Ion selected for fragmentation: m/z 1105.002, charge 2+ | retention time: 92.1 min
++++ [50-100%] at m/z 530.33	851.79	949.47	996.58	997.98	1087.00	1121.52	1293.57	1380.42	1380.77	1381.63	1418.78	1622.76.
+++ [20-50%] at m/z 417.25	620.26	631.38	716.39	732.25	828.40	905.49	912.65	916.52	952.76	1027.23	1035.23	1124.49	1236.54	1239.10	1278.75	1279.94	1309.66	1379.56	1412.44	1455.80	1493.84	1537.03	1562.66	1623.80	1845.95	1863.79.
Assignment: LTAWDEISGDGDC(cam)GTTLAAGAK [secure]
Share of listed intensity explained: 45%
Bond coverage: 13 of 21
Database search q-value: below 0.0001
Source protein: Dihydroxyacetone kinase (AB1Y20_020571, A0AB34JXA3)
Location: 388-409
Species: Prymnesium parvum
Order not shown by the fragments: L1-T2, A3-D5, G11-D12, C13-G14, A19-K22
Ions assigned: 417.25 (y(5)), 530.33 (y(6)), 631.38 (y(7)), 732.25 (y(8)), 949.47 (y(10)), 1121.52 (y(12)), 1236.54 (y(13)), 1293.57 (y(14)), 1380.77 (y(15)), 1493.84 (y(16)), 1622.76 (y(17)), 997.98 (y(20)^2+), 716.39 (b(6)), 916.52 (b(8)), 1863.79 (b(18)), 1623.80 (y(17) 13C)

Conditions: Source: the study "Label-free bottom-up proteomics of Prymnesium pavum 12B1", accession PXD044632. Sampled organism(s): Prymnesium parvum. Conditions of this sample: strain: 12B1; material: lyophilized cell pellet; extract: tryptic peptides (urea/SDS lysate). Protein digestion was performed with trypsin. The peptide ions were fragmented by CID; the mass spectrometer was Orbitrap Fusion. Fragment tolerance: 0.5 m/z.